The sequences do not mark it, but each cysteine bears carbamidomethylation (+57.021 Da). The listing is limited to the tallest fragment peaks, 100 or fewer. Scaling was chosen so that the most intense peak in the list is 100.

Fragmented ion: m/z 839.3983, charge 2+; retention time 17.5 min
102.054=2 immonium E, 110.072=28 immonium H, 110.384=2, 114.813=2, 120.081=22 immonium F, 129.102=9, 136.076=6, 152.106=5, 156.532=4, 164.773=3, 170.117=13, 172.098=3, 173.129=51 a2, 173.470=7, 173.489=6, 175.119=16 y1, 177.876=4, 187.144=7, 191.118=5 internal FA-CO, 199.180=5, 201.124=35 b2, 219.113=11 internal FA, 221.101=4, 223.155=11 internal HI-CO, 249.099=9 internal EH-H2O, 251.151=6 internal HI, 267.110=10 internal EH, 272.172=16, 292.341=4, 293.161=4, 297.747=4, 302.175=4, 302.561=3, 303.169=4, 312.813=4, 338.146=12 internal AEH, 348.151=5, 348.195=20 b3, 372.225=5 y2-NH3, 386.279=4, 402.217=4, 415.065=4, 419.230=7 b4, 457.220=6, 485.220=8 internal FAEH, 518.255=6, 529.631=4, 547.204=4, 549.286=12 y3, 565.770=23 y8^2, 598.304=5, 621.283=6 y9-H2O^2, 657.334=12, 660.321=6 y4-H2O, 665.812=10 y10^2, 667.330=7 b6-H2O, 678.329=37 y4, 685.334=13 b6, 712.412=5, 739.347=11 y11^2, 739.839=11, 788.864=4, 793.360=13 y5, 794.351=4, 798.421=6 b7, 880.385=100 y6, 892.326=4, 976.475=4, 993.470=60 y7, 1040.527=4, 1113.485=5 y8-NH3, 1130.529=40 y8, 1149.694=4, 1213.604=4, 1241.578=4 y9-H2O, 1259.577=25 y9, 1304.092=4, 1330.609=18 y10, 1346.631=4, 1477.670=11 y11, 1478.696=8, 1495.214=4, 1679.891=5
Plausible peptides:
- TVFAEHISDECK[hydroxyisobutyryl]R [90%]
Mods: hydroxyisobutyrylation on K12
Elemental formula: C71H112N20O25S
Explained intensity: 73%
Bond coverage: 10 of 12
Protein: Large ribosomal subunit protein uL3 (Rpl3, P27659)
Position in protein: 104-116
Species: Mus musculus

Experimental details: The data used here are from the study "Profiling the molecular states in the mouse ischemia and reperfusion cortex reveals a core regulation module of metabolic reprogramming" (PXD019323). Sampled organism(s): Mus musculus. Brain tissue lysed in 8 M urea, reduced, alkylated, trypsin digested; lactylpeptides enriched with pan anti-lactyllysine antibody beads; nanoLC (EASY-nLC 1000, 15 cm C18) on Q Exactive Plus, DDA top 12. The enzyme used for digestion was trypsin. These are HCD spectra acquired on Q Exactive Plus.